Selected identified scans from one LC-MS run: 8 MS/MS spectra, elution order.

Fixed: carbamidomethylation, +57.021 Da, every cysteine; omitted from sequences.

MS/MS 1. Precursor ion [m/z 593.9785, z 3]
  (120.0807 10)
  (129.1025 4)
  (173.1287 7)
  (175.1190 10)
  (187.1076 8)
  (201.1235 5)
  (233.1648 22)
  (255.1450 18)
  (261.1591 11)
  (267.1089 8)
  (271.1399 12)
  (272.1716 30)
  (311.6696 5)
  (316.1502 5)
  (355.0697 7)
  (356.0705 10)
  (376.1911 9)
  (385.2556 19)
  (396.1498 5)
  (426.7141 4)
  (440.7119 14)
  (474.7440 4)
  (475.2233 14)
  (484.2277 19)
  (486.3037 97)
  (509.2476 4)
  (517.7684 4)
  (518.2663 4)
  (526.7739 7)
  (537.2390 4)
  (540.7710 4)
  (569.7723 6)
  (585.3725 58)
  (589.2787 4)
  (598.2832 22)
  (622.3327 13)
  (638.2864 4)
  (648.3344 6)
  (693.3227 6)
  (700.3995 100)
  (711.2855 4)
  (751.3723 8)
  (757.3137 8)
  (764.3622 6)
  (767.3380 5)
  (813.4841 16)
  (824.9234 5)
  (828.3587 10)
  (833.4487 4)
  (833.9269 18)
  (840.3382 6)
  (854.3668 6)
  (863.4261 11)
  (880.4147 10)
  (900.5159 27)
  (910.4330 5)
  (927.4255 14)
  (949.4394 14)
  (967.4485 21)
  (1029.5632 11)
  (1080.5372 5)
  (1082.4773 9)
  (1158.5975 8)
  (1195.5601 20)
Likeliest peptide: IK[GG]EHEESLDVTIPR (high)
Assignments:
  (120.0807 10) unknown
  (129.1025 4) unknown
  (173.1287 7) internal SL-CO
  (175.1190 10) y1
  (187.1076 8) unknown
  (201.1235 5) internal SL
  (233.1648 22) unknown
  (255.1450 18) y2-NH3
  (261.1591 11) unknown
  (267.1089 8) internal EH
  (271.1399 12) unknown
  (272.1716 30) y2
  (311.6696 5) b4++
  (316.1502 5) internal SLD
  (355.0697 7) unknown
  (356.0705 10) unknown
  (376.1911 9) b5++
  (385.2556 19) y3
  (396.1498 5) internal EHE
  (426.7141 4) unknown
  (440.7119 14) b6++
  (474.7440 4) unknown
  (475.2233 14) b7-H2O++
  (484.2277 19) b7++
  (486.3037 97) y4
  (509.2476 4) internal K[GG]EH
  (517.7684 4) unknown
  (518.2663 4) unknown
  (526.7739 7) unknown
  (537.2390 4) unknown
  (540.7710 4) b8++
  (569.7723 6) unknown
  (585.3725 58) y5
  (589.2787 4) b9-H2O++
  (598.2832 22) b9++
  (622.3327 13) b4
  (638.2864 4) internal K[GG]EHE
  (648.3344 6) y11++
  (693.3227 6) unknown
  (700.3995 100) y6
  (711.2855 4) unknown
  (751.3723 8) b5
  (757.3137 8) unknown
  (764.3622 6) unknown
  (767.3380 5) unknown
  (813.4841 16) y7
  (824.9234 5) y13-H2O++
  (828.3587 10) unknown
  (833.4487 4) unknown
  (833.9269 18) y13++
  (840.3382 6) unknown
  (854.3668 6) unknown
  (863.4261 11) unknown
  (880.4147 10) b6
  (900.5159 27) y8
  (910.4330 5) unknown
  (927.4255 14) unknown
  (949.4394 14) b7-H2O
  (967.4485 21) b7
  (1029.5632 11) y9
  (1080.5372 5) b8
  (1082.4773 9) unknown
  (1158.5975 8) y10
  (1195.5601 20) b9

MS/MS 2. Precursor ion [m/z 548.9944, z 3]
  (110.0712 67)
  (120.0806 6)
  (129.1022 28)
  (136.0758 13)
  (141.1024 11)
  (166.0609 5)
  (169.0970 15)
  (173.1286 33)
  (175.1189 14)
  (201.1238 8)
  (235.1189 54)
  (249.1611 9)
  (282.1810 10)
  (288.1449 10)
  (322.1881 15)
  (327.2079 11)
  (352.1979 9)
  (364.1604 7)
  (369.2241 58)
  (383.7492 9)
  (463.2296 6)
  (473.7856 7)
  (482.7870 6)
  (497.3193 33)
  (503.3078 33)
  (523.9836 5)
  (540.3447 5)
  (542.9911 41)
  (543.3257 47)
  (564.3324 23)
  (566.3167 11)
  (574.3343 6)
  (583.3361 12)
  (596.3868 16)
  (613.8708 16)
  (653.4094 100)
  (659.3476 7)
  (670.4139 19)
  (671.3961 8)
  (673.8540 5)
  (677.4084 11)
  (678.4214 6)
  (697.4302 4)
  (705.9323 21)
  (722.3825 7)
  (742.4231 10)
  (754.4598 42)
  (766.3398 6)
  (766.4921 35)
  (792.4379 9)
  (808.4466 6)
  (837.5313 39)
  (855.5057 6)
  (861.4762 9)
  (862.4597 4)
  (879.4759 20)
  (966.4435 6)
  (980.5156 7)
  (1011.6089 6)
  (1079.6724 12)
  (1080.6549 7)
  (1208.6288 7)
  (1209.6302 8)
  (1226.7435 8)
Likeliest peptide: HPALFK[GG]AIGVKPPR (high)
Protein's organism: Mus musculus
Assignments:
  (110.0712 67) immonium H
  (120.0806 6) immonium F
  (129.1022 28) unknown
  (136.0758 13) unknown
  (141.1024 11) internal PA-CO
  (166.0609 5) unknown
  (169.0970 15) internal PA
  (173.1286 33) unknown
  (175.1189 14) y1
  (201.1238 8) unknown
  (235.1189 54) b2
  (249.1611 9) y4++
  (282.1810 10) internal PAL
  (288.1449 10) b3-H2O
  (322.1881 15) unknown
  (327.2079 11) y6++
  (352.1979 9) y3-NH3
  (364.1604 7) unknown
  (369.2241 58) y3
  (383.7492 9) y7++
  (463.2296 6) unknown
  (473.7856 7) unknown
  (482.7870 6) unknown
  (497.3193 33) y4
  (503.3078 33) y13+++
  (523.9836 5) unknown
  (540.3447 5) unknown
  (542.9911 41) prec-H2O+++
  (543.3257 47) prec-H2O+++ isotope
  (564.3324 23) unknown
  (566.3167 11) unknown
  (574.3343 6) internal ALFK[GG]
  (583.3361 12) unknown
  (596.3868 16) y5
  (613.8708 16) y10++
  (653.4094 100) y6
  (659.3476 7) unknown
  (670.4139 19) y11++
  (671.3961 8) unknown
  (673.8540 5) unknown
  (677.4084 11) unknown
  (678.4214 6) unknown
  (697.4302 4) unknown
  (705.9323 21) y12++
  (722.3825 7) unknown
  (742.4231 10) internal PALFK[GG]A
  (754.4598 42) y13++
  (766.3398 6) unknown
  (766.4921 35) y7
  (792.4379 9) unknown
  (808.4466 6) b6
  (837.5313 39) y8
  (855.5057 6) unknown
  (861.4762 9) b7-H2O
  (862.4597 4) b7-NH3
  (879.4759 20) b7
  (966.4435 6) unknown
  (980.5156 7) unknown
  (1011.6089 6) unknown
  (1079.6724 12) y9
  (1080.6549 7) unknown
  (1208.6288 7) unknown
  (1209.6302 8) unknown
  (1226.7435 8) y10

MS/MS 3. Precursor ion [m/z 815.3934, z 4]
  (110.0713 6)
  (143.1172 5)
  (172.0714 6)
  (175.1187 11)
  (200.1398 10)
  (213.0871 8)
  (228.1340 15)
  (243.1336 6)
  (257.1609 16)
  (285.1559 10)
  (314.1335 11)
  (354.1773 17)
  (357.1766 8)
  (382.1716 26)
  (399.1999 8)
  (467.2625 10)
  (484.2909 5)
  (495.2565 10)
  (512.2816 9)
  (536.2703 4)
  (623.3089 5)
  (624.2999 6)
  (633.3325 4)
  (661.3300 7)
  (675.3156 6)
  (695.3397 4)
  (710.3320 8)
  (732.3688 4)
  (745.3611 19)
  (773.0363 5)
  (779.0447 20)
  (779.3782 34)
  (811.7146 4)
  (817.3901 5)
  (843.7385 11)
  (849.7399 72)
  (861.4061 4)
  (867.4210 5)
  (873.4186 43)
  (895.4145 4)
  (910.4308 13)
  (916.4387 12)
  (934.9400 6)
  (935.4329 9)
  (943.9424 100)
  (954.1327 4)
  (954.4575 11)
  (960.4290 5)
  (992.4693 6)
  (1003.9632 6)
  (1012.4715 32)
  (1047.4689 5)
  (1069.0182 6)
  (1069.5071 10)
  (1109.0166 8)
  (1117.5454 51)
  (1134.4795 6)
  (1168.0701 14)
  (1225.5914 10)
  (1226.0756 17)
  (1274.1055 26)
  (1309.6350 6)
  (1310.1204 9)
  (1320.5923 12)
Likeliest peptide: GGGLNLEAPDTPLHPTRPDSVSSSYSSHSHR (high)
Protein's organism: Mus musculus
Assignments:
  (110.0713 6) immonium H
  (143.1172 5) unknown
  (172.0714 6) b3
  (175.1187 11) y1
  (200.1398 10) internal LN-CO
  (213.0871 8) internal PD
  (228.1340 15) internal LN
  (243.1336 6) internal LE
  (257.1609 16) a4
  (285.1559 10) b4
  (314.1335 11) internal PDT
  (354.1773 17) unknown
  (357.1766 8) internal NLE
  (382.1716 26) b5-NH3
  (399.1999 8) b5
  (467.2625 10) unknown
  (484.2909 5) a6
  (495.2565 10) b6-NH3
  (512.2816 9) b6
  (536.2703 4) y4
  (623.3089 5) y5
  (624.2999 6) b7-NH3
  (633.3325 4) unknown
  (661.3300 7) internal PDTPLH
  (675.3156 6) y18+++
  (695.3397 4) b8-NH3
  (710.3320 8) y6
  (732.3688 4) unknown
  (745.3611 19) y20+++
  (773.0363 5) unknown
  (779.0447 20) y21+++
  (779.3782 34) y21+++ isotope
  (811.7146 4) unknown
  (817.3901 5) y22+++
  (843.7385 11) unknown
  (849.7399 72) y23+++
  (861.4061 4) unknown
  (867.4210 5) unknown
  (873.4186 43) y24+++
  (895.4145 4) y16++
  (910.4308 13) unknown
  (916.4387 12) y25+++
  (934.9400 6) y17-H2O++
  (935.4329 9) y17-NH3++
  (943.9424 100) y17++
  (954.1327 4) b28+++
  (954.4575 11) unknown
  (960.4290 5) y8
  (992.4693 6) unknown
  (1003.9632 6) y18-NH3++
  (1012.4715 32) y18++
  (1047.4689 5) y9
  (1069.0182 6) y19++
  (1069.5071 10) unknown
  (1109.0166 8) y20-NH3++
  (1117.5454 51) y20++
  (1134.4795 6) y10
  (1168.0701 14) y21++
  (1225.5914 10) y22++
  (1226.0756 17) unknown
  (1274.1055 26) y23++
  (1309.6350 6) y24++
  (1310.1204 9) b26-NH3++
  (1320.5923 12) y12

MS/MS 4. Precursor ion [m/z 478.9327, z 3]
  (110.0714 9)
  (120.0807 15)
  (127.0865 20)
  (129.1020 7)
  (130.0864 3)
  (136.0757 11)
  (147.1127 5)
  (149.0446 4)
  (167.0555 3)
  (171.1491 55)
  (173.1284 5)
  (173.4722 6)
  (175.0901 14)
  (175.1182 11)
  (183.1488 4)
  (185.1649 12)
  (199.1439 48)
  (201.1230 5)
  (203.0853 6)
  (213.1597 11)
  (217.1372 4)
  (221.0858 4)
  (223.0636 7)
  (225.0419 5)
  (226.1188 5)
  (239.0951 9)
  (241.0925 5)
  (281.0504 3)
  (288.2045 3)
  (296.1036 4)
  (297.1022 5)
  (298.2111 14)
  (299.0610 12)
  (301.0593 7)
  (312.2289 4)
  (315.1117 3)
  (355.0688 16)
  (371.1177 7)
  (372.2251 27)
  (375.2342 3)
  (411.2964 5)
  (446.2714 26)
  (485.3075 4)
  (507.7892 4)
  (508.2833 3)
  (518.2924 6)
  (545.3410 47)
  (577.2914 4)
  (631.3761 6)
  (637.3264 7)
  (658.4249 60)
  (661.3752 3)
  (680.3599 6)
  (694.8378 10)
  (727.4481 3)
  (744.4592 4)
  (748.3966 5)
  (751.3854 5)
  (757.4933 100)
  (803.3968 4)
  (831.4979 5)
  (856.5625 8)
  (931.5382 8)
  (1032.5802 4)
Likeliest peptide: AMLSTGFK[GG]IPQK (fairly high)
Protein's organism: Mus musculus
Assignments:
  (110.0714 9) unknown
  (120.0807 15) immonium F
  (127.0865 20) unknown
  (129.1020 7) y1-H2O
  (130.0864 3) y1-NH3
  (136.0757 11) unknown
  (147.1127 5) y1
  (149.0446 4) unknown
  (167.0555 3) unknown
  (171.1491 55) unknown
  (173.1284 5) unknown
  (173.4722 6) unknown
  (175.0901 14) a2
  (175.1182 11) unknown
  (183.1488 4) unknown
  (185.1649 12) unknown
  (199.1439 48) unknown
  (201.1230 5) unknown
  (203.0853 6) b2
  (213.1597 11) unknown
  (217.1372 4) unknown
  (221.0858 4) unknown
  (223.0636 7) unknown
  (225.0419 5) unknown
  (226.1188 5) unknown
  (239.0951 9) unknown
  (241.0925 5) unknown
  (281.0504 3) unknown
  (288.2045 3) unknown
  (296.1036 4) unknown
  (297.1022 5) unknown
  (298.2111 14) unknown
  (299.0610 12) unknown
  (301.0593 7) unknown
  (312.2289 4) unknown
  (315.1117 3) unknown
  (355.0688 16) unknown
  (371.1177 7) unknown
  (372.2251 27) y3
  (375.2342 3) unknown
  (411.2964 5) unknown
  (446.2714 26) unknown
  (485.3075 4) y4
  (507.7892 4) y8-H2O++
  (508.2833 3) y8-NH3++
  (518.2924 6) unknown
  (545.3410 47) unknown
  (577.2914 4) unknown
  (631.3761 6) unknown
  (637.3264 7) unknown
  (658.4249 60) unknown
  (661.3752 3) unknown
  (680.3599 6) unknown
  (694.8378 10) unknown
  (727.4481 3) y5
  (744.4592 4) unknown
  (748.3966 5) unknown
  (751.3854 5) unknown
  (757.4933 100) unknown
  (803.3968 4) unknown
  (831.4979 5) unknown
  (856.5625 8) unknown
  (931.5382 8) y7
  (1032.5802 4) y8
Looks chimeric with: KHLEINPDHSIIETLR (4+), giving y1 175.1182, y2 288.2045, y4 518.2924, y5 631.3761, y6 744.4592, y7 831.4979

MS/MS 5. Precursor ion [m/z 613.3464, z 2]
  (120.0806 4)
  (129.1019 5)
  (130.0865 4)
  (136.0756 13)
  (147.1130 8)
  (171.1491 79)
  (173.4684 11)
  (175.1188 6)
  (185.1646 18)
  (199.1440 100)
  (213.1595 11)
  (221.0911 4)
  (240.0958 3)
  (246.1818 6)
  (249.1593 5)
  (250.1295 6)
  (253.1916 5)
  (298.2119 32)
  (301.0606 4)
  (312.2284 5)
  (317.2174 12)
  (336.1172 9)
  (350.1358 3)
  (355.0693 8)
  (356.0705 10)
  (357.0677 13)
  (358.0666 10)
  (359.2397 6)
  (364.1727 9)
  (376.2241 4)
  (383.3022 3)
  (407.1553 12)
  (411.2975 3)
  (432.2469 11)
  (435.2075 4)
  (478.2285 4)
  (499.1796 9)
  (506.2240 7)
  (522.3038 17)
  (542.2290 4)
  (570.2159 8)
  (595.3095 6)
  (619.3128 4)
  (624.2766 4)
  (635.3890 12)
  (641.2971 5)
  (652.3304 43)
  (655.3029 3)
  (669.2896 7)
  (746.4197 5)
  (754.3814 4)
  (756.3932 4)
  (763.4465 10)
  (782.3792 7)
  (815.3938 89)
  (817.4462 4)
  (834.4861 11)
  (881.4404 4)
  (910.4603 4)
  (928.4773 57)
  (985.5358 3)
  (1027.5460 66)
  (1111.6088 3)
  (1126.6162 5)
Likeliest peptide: VVVLYGYDAVK (high)
Assignments:
  (120.0806 4) unknown
  (129.1019 5) y1-H2O
  (130.0865 4) y1-NH3
  (136.0756 13) immonium Y
  (147.1130 8) y1
  (171.1491 79) a2
  (173.4684 11) unknown
  (175.1188 6) unknown
  (185.1646 18) internal VL-CO
  (199.1440 100) b2
  (213.1595 11) internal VL
  (221.0911 4) internal YG
  (240.0958 3) unknown
  (246.1818 6) y2
  (249.1593 5) unknown
  (250.1295 6) unknown
  (253.1916 5) unknown
  (298.2119 32) b3
  (301.0606 4) unknown
  (312.2284 5) internal VVL
  (317.2174 12) y3
  (336.1172 9) internal GYD
  (350.1358 3) internal YDA
  (355.0693 8) unknown
  (356.0705 10) unknown
  (357.0677 13) unknown
  (358.0666 10) unknown
  (359.2397 6) unknown
  (364.1727 9) unknown
  (376.2241 4) internal VLY
  (383.3022 3) a4
  (407.1553 12) internal GYDA
  (411.2975 3) b4
  (432.2469 11) y4
  (435.2075 4) unknown
  (478.2285 4) unknown
  (499.1796 9) internal YGYD
  (506.2240 7) unknown
  (522.3038 17) unknown
  (542.2290 4) unknown
  (570.2159 8) unknown
  (595.3095 6) y5
  (619.3128 4) unknown
  (624.2766 4) unknown
  (635.3890 12) unknown
  (641.2971 5) unknown
  (652.3304 43) y6
  (655.3029 3) unknown
  (669.2896 7) unknown
  (746.4197 5) unknown
  (754.3814 4) unknown
  (756.3932 4) unknown
  (763.4465 10) unknown
  (782.3792 7) unknown
  (815.3938 89) y7
  (817.4462 4) unknown
  (834.4861 11) unknown
  (881.4404 4) unknown
  (910.4603 4) y8-H2O
  (928.4773 57) y8
  (985.5358 3) unknown
  (1027.5460 66) y9
  (1111.6088 3) unknown
  (1126.6162 5) y10

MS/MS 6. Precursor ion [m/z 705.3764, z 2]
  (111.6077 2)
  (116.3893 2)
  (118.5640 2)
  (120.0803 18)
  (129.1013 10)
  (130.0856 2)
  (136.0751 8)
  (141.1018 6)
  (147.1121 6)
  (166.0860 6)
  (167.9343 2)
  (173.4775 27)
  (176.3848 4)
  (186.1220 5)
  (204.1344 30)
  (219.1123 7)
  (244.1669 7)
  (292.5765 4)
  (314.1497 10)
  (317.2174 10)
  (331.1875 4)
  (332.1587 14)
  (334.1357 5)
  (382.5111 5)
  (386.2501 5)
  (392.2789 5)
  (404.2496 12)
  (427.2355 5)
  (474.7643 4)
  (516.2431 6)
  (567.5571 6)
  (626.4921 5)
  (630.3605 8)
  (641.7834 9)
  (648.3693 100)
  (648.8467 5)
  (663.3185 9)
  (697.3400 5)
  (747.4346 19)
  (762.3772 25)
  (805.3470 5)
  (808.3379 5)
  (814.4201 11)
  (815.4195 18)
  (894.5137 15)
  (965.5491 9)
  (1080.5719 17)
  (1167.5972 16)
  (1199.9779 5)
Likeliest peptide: K[GG]SDAFVPFSIGK (high)
Protein's organism: Mus musculus
Assignments:
  (111.6077 2) unknown
  (116.3893 2) unknown
  (118.5640 2) unknown
  (120.0803 18) immonium F
  (129.1013 10) y1-H2O
  (130.0856 2) y1-NH3
  (136.0751 8) unknown
  (141.1018 6) unknown
  (147.1121 6) y1
  (166.0860 6) unknown
  (167.9343 2) unknown
  (173.4775 27) unknown
  (176.3848 4) unknown
  (186.1220 5) y2-H2O
  (204.1344 30) y2
  (219.1123 7) internal AF
  (244.1669 7) unknown
  (292.5765 4) unknown
  (314.1497 10) internal PFS-H2O
  (317.2174 10) y3
  (331.1875 4) unknown
  (332.1587 14) internal PFS
  (334.1357 5) unknown
  (382.5111 5) unknown
  (386.2501 5) unknown
  (392.2789 5) unknown
  (404.2496 12) y4
  (427.2355 5) unknown
  (474.7643 4) y9-NH3++
  (516.2431 6) b4
  (567.5571 6) unknown
  (626.4921 5) unknown
  (630.3605 8) y6-H2O
  (641.7834 9) unknown
  (648.3693 100) y6
  (648.8467 5) unknown
  (663.3185 9) b5
  (697.3400 5) unknown
  (747.4346 19) y7
  (762.3772 25) b6
  (805.3470 5) unknown
  (808.3379 5) unknown
  (814.4201 11) unknown
  (815.4195 18) unknown
  (894.5137 15) y8
  (965.5491 9) y9
  (1080.5719 17) y10
  (1167.5972 16) y11
  (1199.9779 5) unknown

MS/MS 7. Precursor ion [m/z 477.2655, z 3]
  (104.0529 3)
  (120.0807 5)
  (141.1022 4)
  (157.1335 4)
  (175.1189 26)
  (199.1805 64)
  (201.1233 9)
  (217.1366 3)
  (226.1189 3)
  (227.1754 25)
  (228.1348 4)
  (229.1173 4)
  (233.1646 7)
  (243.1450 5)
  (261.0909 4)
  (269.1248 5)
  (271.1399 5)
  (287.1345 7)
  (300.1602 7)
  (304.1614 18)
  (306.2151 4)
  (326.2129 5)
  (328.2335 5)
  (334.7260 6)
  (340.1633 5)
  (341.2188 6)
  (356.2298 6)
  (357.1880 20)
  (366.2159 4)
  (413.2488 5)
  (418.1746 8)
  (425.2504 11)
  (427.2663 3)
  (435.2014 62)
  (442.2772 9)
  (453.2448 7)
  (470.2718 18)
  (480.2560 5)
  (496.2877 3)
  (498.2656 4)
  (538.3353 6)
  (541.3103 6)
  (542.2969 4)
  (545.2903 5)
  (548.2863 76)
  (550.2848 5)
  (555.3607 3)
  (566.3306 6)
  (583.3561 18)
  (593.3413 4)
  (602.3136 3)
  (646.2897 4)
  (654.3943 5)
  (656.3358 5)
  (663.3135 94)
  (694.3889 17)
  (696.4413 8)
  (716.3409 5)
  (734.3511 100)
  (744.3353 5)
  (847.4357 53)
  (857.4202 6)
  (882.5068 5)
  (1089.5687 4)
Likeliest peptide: LLNK[GG]LADLMER (high)
Assignments:
  (104.0529 3) immonium M
  (120.0807 5) unknown
  (141.1022 4) unknown
  (157.1335 4) unknown
  (175.1189 26) y1
  (199.1805 64) a2
  (201.1233 9) internal DL-CO
  (217.1366 3) unknown
  (226.1189 3) unknown
  (227.1754 25) b2
  (228.1348 4) internal LN
  (229.1173 4) internal DL
  (233.1646 7) unknown
  (243.1450 5) unknown
  (261.0909 4) internal ME
  (269.1248 5) unknown
  (271.1399 5) unknown
  (287.1345 7) y2-NH3
  (300.1602 7) unknown
  (304.1614 18) y2
  (306.2151 4) unknown
  (326.2129 5) unknown
  (328.2335 5) internal K[GG]L-CO
  (334.7260 6) unknown
  (340.1633 5) unknown
  (341.2188 6) b3
  (356.2298 6) internal K[GG]L
  (357.1880 20) internal NK[GG]
  (366.2159 4) unknown
  (413.2488 5) unknown
  (418.1746 8) y3-NH3
  (425.2504 11) unknown
  (427.2663 3) internal K[GG]LA
  (435.2014 62) y3
  (442.2772 9) unknown
  (453.2448 7) unknown
  (470.2718 18) internal LNK[GG]
  (480.2560 5) unknown
  (496.2877 3) unknown
  (498.2656 4) unknown
  (538.3353 6) unknown
  (541.3103 6) internal NK[GG]LA
  (542.2969 4) internal K[GG]LAD
  (545.2903 5) y8++
  (548.2863 76) y4
  (550.2848 5) unknown
  (555.3607 3) a4
  (566.3306 6) b4-NH3
  (583.3561 18) b4
  (593.3413 4) unknown
  (602.3136 3) y9++
  (646.2897 4) y5-NH3
  (654.3943 5) unknown
  (656.3358 5) unknown
  (663.3135 94) y5
  (694.3889 17) unknown
  (696.4413 8) b5
  (716.3409 5) y6-H2O
  (734.3511 100) y6
  (744.3353 5) unknown
  (847.4357 53) y7
  (857.4202 6) unknown
  (882.5068 5) b7
  (1089.5687 4) y8

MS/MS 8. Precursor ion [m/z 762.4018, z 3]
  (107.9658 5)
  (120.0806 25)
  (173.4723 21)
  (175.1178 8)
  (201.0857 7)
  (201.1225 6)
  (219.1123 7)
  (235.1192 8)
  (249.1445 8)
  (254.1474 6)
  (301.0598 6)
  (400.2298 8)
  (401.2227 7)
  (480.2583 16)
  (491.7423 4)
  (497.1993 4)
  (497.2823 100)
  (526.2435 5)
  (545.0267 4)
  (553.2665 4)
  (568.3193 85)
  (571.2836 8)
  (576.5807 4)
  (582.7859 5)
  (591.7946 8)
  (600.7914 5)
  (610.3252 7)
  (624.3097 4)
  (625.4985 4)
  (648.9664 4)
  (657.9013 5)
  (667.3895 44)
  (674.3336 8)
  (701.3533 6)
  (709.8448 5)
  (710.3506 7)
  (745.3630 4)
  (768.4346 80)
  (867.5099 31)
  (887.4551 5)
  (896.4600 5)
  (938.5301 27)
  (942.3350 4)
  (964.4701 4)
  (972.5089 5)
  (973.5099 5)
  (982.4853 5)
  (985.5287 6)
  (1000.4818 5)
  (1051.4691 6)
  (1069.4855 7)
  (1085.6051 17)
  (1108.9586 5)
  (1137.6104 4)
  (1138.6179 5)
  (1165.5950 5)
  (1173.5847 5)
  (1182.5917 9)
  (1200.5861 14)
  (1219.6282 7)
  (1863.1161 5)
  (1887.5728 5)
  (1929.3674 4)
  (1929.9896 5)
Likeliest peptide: EAAGK[GG]SSGPTSLFAVTVAPPGAR (high)
Protein's organism: Mus musculus
Assignments:
  (107.9658 5) unknown
  (120.0806 25) immonium F
  (173.4723 21) unknown
  (175.1178 8) y1
  (201.0857 7) b2
  (201.1225 6) internal SL
  (219.1123 7) internal FA
  (235.1192 8) unknown
  (249.1445 8) y5++
  (254.1474 6) unknown
  (301.0598 6) unknown
  (400.2298 8) y4
  (401.2227 7) unknown
  (480.2583 16) y5-NH3
  (491.7423 4) b10-H2O++
  (497.1993 4) unknown
  (497.2823 100) y5
  (526.2435 5) unknown
  (545.0267 4) unknown
  (553.2665 4) b5-H2O
  (568.3193 85) y6
  (571.2836 8) b5
  (576.5807 4) unknown
  (582.7859 5) unknown
  (591.7946 8) b12-H2O++
  (600.7914 5) b12++
  (610.3252 7) unknown
  (624.3097 4) unknown
  (625.4985 4) unknown
  (648.9664 4) unknown
  (657.9013 5) unknown
  (667.3895 44) y7
  (674.3336 8) b13++
  (701.3533 6) unknown
  (709.8448 5) b14++
  (710.3506 7) b14++ isotope
  (745.3630 4) unknown
  (768.4346 80) y8
  (867.5099 31) y9
  (887.4551 5) unknown
  (896.4600 5) unknown
  (938.5301 27) y10
  (942.3350 4) unknown
  (964.4701 4) unknown
  (972.5089 5) unknown
  (973.5099 5) unknown
  (982.4853 5) unknown
  (985.5287 6) unknown
  (1000.4818 5) b10
  (1051.4691 6) unknown
  (1069.4855 7) b11-H2O
  (1085.6051 17) y11
  (1108.9586 5) unknown
  (1137.6104 4) unknown
  (1138.6179 5) unknown
  (1165.5950 5) unknown
  (1173.5847 5) unknown
  (1182.5917 9) b12-H2O
  (1200.5861 14) b12
  (1219.6282 7) unknown
  (1863.1161 5) unknown
  (1887.5728 5) unknown
  (1929.3674 4) unknown
  (1929.9896 5) unknown

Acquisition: Organism of origin: Mus musculus. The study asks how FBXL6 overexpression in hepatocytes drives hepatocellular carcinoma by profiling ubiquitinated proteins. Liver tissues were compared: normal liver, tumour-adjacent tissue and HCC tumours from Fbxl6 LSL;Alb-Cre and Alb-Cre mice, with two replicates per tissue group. Experimental condition: material: liver tissue; health: normal tissue. enzyme=trypsin. MS instrument: Orbitrap Fusion | fragmentation: HCD.